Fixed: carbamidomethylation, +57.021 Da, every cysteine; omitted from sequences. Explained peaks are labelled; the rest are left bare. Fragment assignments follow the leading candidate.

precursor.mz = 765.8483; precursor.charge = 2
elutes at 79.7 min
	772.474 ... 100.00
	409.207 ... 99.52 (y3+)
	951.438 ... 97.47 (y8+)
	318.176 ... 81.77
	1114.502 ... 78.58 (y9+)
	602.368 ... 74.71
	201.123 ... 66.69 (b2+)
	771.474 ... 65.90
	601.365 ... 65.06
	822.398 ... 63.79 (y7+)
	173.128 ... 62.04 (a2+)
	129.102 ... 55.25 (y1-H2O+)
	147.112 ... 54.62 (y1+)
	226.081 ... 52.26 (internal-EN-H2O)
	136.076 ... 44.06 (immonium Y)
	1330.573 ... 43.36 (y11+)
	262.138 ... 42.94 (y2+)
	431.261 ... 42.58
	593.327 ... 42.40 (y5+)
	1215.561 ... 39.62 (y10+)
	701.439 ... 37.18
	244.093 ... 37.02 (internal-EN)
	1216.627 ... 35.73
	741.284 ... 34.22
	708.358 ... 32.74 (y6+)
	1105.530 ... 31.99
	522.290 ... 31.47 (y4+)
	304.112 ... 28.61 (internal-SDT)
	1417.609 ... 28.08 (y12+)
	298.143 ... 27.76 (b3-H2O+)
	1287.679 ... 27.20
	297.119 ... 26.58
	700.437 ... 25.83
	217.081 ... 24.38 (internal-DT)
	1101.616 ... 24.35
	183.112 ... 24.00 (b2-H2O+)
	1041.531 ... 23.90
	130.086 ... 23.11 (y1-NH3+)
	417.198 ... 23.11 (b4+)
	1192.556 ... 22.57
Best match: LSDTYENDAIFDK [0.99]
Modified residues: none
Chemical formula: C67H99N15O26
Calculated mass: 1529.6886 Da
Error: -4.3 ppm
Observed mass: 1529.682 Da
Stretches of unproven order: none

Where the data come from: Enzyme: trypsin. The experiment used HCD for fragmentation.